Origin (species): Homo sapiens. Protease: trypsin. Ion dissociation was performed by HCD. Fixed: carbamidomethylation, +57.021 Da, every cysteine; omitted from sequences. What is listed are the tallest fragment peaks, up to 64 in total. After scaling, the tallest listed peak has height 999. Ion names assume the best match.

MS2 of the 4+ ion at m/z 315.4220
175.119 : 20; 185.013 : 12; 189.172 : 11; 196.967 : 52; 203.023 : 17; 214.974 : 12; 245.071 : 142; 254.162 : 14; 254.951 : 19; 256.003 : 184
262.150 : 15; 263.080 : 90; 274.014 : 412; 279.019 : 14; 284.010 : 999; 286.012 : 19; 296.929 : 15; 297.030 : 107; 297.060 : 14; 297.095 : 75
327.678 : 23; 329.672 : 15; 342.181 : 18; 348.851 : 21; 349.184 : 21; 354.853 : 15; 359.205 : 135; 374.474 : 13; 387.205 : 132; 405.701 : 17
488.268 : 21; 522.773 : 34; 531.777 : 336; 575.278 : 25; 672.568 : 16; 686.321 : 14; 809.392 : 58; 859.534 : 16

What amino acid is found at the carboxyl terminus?
The residue is arginine (R).

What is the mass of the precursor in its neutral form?
The expression (m/z − 1.00728) × 4 evaluates to 1257.659 Da.

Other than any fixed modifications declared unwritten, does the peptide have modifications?
None.

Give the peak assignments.
  175.119 y1
  262.150 y2
  359.205 y3
  575.278 y5
  809.392 y7
  531.777 y9^2
  354.853 y9^3
  387.205 y10^3
  342.181 y3-NH3
  522.773 y9-H2O^2

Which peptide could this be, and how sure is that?
VPPRPHSEPSR
ID confidence: high
Could also be: nothing close

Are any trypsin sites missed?
There are none.

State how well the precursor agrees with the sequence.
The m/z should be 315.4217 in theory, so the error is +0.9 ppm.